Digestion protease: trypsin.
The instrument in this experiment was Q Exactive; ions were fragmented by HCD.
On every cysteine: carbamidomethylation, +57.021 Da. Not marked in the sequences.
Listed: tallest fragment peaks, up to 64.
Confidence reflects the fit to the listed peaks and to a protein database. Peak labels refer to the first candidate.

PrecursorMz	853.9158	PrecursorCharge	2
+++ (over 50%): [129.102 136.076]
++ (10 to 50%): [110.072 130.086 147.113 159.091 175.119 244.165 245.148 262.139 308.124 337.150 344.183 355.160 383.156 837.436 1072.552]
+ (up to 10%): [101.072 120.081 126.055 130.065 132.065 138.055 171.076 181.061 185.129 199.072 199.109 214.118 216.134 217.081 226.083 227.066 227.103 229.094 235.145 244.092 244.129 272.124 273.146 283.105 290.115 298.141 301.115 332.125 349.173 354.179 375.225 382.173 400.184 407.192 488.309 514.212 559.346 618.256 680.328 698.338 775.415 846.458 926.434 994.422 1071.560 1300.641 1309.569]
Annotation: 147.113 y1, 262.139 y2, 375.225 y3, 488.309 y4, 559.346 y5, 1071.560 y10, 1300.641 y12, 308.124 b3, 407.192 b4, 129.102 y1-H2O, 130.086 y1-NH3, 244.129 y2-H2O, 290.115 b3-H2O, 618.256 b6-H2O, 298.141 internal PEA, 136.076 Y immonium
Matches: {"SGYVNDPEATNALIDK": 0.99}
Precursor error: +0.7 ppm | Share of listed intensity explained: 42% | Cleavage: one end was not made by the enzyme | Order taken from the database: S1-Y3, N5-D6, P7-N11